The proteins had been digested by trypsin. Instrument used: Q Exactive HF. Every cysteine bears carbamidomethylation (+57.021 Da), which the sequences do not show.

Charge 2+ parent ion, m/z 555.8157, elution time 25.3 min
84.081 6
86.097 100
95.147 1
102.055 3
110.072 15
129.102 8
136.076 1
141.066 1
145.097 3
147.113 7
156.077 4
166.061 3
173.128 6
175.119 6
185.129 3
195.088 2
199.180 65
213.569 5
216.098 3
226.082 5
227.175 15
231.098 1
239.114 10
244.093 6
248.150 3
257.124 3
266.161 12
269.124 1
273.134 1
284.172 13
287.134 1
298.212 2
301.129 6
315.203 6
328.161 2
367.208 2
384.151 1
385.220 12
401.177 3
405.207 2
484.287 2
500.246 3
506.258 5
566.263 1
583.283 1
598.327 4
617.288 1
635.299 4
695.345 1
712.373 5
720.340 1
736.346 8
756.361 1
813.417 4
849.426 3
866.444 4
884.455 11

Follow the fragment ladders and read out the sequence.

The precursor m/z of 555.8157 at charge 2+ translates to a neutral mass of 1109.617 Da.

Reading the y ions from the C-terminus, with water plus a proton (19.018) as the start:
y1 147.113: +128.095 = K
y2 284.172: +137.059 = H
y3 385.220: +101.048 = T
y4 484.287: +99.067 = V
y5 598.327: +114.040 = N
y6 712.373: +114.046 = N
y7 813.417: +101.044 = T
y8 884.455: +71.038 = A
Final y -> MH+: 226.17 = possibly L/I + L/I

b series (read from the N-terminus; start 1.007, a proton):
b2 227.175: +226.168 = possibly L/I + L/I
b3 298.212: +71.037 = A

Combined: {226.168}ATNNVTHK. These steps give only the mass of each gap.

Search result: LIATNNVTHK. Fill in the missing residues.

LI accounts for the 226.168 gap (calc. 226.168).
Total: 1109.619 Da calculated, 1109.617 Da from the precursor.

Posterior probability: 99%
Marked peaks: 84.081 is K-NH3 immonium, 86.097 is L/I immonium, 110.072 is H immonium, 129.102 is y(1)-H2O+, 147.113 is y(1)+, 185.129 is internal IA, 199.180 is a(2)+, 216.098 is internal TN, 227.175 is b(2)+, 239.114 is internal TH, 266.161 is y(2)-H2O+, 269.124 is internal ATN-H2O, 284.172 is y(2)+, 287.134 is internal ATN, 298.212 is b(3)+, 328.161 is internal NNV, 367.208 is y(3)-H2O+, 385.220 is y(3)+, 401.177 is internal ATNN, 484.287 is y(4)+, 598.327 is y(5)+, 695.345 is y(6)-NH3+, 712.373 is y(6)+, 813.417 is y(7)+, 866.444 is y(8)-H2O+, 884.455 is y(8)+